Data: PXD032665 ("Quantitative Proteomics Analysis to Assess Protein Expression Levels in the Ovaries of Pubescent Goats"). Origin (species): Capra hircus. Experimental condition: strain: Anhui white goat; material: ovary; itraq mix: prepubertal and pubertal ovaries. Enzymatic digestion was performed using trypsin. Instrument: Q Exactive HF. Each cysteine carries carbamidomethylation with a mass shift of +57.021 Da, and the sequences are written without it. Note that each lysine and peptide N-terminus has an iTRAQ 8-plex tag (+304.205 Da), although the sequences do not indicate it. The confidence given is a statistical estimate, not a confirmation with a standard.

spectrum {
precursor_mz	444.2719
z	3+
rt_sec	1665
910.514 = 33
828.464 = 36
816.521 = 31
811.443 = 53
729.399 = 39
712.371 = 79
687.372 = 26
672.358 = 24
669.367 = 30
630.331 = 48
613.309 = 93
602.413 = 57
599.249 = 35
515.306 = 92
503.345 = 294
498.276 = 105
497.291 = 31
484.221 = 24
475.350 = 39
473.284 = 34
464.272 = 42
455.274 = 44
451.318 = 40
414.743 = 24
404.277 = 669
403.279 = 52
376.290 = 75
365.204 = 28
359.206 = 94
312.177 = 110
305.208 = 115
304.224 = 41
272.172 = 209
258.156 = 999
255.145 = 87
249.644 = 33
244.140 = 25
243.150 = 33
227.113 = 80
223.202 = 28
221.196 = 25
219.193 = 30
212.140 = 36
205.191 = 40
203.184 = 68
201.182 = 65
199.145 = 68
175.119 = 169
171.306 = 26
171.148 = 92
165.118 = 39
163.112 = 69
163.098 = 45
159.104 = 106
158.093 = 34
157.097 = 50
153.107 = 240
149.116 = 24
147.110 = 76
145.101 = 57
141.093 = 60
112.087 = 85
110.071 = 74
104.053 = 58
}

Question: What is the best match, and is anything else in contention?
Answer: VVVVDSRPR
Estimated probability: 0.99
Could also be: none

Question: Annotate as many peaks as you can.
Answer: 175.12: y1 | 272.17: y2 | 515.31: y4 | 258.16: y4++ | 630.33: y5 | 729.40: y6 | 365.20: y6++ | 828.46: y7 | 414.74: y7++ | 464.27: y8++ | 404.28: b1 | 503.35: b2 | 602.41: b3 | 816.52: b5 | 158.09: y1-NH3 | 255.15: y2-NH3 | 497.29: y4-H2O | 498.28: y4-NH3 | 249.64: y4-NH3++ | 613.31: y5-NH3 | 712.37: y6-NH3 | 811.44: y7-NH3 | 910.51: y8-NH3 | 455.27: y8-H2O++ | 376.29: a1 | 475.35: a2 | 171.15: int VV-CO | 199.15: int VV | 244.14: int SR | 112.09: immonium R-NH3

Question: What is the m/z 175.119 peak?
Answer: Assignment for m/z 175.119: y1, i.e. the last residue (R), charge 1+.